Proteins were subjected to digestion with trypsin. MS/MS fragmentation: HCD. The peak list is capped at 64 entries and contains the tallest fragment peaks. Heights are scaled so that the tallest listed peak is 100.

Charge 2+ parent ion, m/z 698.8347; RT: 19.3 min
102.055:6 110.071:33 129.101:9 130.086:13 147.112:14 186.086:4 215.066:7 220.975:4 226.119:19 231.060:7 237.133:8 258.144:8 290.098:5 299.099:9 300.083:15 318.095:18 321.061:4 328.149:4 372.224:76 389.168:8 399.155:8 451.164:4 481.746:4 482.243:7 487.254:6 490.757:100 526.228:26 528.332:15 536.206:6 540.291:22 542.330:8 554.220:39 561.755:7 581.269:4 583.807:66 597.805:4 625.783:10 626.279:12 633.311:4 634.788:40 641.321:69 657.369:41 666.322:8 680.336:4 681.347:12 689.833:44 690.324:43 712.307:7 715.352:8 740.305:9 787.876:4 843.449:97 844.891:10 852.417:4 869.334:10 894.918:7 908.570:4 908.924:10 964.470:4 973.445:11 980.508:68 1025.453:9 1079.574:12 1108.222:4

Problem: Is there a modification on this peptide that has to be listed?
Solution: Yes, it has deamidation on N2.

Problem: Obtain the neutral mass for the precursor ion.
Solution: M = (m/z − 1.00728) × 2 = 1395.655 Da.

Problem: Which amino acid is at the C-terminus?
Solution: Lysine (K)

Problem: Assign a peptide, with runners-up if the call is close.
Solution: DN[Deamidated]SVHWERPQK
Probability: 99%

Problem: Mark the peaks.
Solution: y1 = 147.112, y3 = 372.224, y4 = 528.332, y5 = 657.369, y6 = 843.449, y7 = 980.508, y7^2 = 490.757, y8 = 1079.574, y8^2 = 540.291, y9^2 = 583.807, y10^2 = 641.321, b2 = 231.060, b3 = 318.095, b5 = 554.220, b6 = 740.305, b7 = 869.334, b8 = 1025.453, b9^2 = 561.755, b10^2 = 625.783, y1-H2O = 129.101, y1-NH3 = 130.086, y2-NH3 = 258.144, y7-H2O^2 = 481.746, y7-NH3^2 = 482.243, b3-H2O = 300.083, b4-H2O = 399.155, b5-H2O = 536.206, a3 = 290.098, a5 = 526.228, a6 = 712.307, precursor-H2O^2 = 689.833, precursor-NH3^2 = 690.324, internal PQ = 226.119, internal VH = 237.133, E immonium = 102.055, H immonium = 110.071, b10^2+i = 626.279

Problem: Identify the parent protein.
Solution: Alpha-2-macroglobulin (A2M, P01023), residues 1178 to 1188.

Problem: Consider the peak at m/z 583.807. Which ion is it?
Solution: The ion observed at m/z 583.807 is y9^2. It represents the last 9 residues (SVHWERPQK), charge 2+.

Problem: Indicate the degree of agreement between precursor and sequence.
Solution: Theoretical m/z = 698.8338, thus error = +1.2 ppm.